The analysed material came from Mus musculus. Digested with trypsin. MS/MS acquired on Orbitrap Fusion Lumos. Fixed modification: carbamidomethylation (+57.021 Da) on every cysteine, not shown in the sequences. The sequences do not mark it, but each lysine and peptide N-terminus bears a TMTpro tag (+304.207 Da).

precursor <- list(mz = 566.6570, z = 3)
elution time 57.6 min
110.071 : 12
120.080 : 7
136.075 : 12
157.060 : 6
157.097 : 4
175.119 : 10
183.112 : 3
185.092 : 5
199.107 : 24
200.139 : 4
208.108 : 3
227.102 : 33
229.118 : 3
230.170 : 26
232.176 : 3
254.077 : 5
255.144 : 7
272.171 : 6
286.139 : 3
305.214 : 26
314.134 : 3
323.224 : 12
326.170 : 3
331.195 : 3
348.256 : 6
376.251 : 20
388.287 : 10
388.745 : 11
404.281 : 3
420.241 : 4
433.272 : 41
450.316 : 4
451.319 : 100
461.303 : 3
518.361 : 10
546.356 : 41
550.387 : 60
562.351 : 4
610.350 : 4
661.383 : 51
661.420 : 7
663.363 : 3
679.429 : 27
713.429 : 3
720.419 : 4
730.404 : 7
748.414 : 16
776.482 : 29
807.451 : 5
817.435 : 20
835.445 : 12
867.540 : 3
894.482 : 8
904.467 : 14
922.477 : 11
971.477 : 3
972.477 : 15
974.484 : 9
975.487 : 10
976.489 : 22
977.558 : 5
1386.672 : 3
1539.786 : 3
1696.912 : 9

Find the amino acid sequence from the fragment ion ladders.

For precursor m/z 566.6570 and charge 3+: neutral mass 1696.949 Da.

Starting from water plus a proton (19.018), the y series reads from the C-terminus:
y1 451.319: +432.301 = K(+304.21)
y2 550.387: +99.068 = V
y3 679.429: +129.042 = E
y4 776.482: +97.053 = P
Remaining mass between the last y ion and MH+: 921.47 = an unread stretch

The b series is read from the N-terminus and starts from a proton (1.007):
b1 376.251: +375.244 = A with the terminal +304.21
b2 433.272: +57.021 = G
b3 546.356: +113.084 = L/I
b4 661.383: +115.027 = D
b5 748.414: +87.031 = S
b6 835.445: +87.031 = S
b7 922.477: +87.032 = S

Peptide match AGIDSSSPEVK; calc. mass 1696.949 Da. The ladders do not distinguish L from I.

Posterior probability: 99%
Matched peaks: int SP-CO (157.097), int SP (185.092), int PE-CO (199.107), int PE (227.102), int ID (229.118), int GID (286.139), intact tag (305.214), int SPE (314.134), int PEV (326.170), a1 (348.256), b1 (376.251), y4++ (388.745), b2 (433.272), y1 (451.319), a3 (518.361), b3 (546.356), y2 (550.387), b4 (661.383), y3-H2O (661.420), y3 (679.429), a5 (720.419), b5-H2O (730.404), b5 (748.414), y4 (776.482), a6 (807.451), b6-H2O (817.435), b6 (835.445), a7 (894.482), b7-H2O (904.467), b7 (922.477)